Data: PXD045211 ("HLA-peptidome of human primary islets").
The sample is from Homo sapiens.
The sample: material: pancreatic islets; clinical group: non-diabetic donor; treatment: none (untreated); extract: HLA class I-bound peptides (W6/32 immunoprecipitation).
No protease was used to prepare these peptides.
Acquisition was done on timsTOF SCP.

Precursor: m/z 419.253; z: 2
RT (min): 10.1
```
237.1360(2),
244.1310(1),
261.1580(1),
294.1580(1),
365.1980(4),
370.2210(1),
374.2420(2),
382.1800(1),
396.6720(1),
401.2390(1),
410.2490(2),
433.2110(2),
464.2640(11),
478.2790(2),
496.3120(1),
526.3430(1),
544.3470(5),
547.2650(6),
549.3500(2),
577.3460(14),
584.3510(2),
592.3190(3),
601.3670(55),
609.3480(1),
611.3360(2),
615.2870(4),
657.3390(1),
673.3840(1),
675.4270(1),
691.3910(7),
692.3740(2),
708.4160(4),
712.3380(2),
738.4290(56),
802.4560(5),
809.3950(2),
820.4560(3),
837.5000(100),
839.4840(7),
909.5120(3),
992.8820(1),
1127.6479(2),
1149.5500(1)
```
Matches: {"VHGGLINK": "about even", "VHGGILNK": "about even"}
Leucine and isoleucine cannot be told apart here.
Observed mass: 836.491 Da
Fragment matches under the best match:
| m/z | ion |
|---|---|
| 261.1580 | y2 |
| 374.2420 | y3 |
| 544.3470 | y5 |
| 601.3670 | y6 |
| 738.4290 | y7 |
| 237.1360 | b2 |
| 294.1580 | b3 |
| 464.2640 | b5 |
| 577.3460 | b6 |
| 691.3910 | b7 |
| 244.1310 | y2-NH3 |
| 673.3840 | b7-H2O |
| 549.3500 | a6 |
| 410.2490 | prec-H2O(2+) |
| 837.5000 | prec |
| 365.1980 | internal HGGL |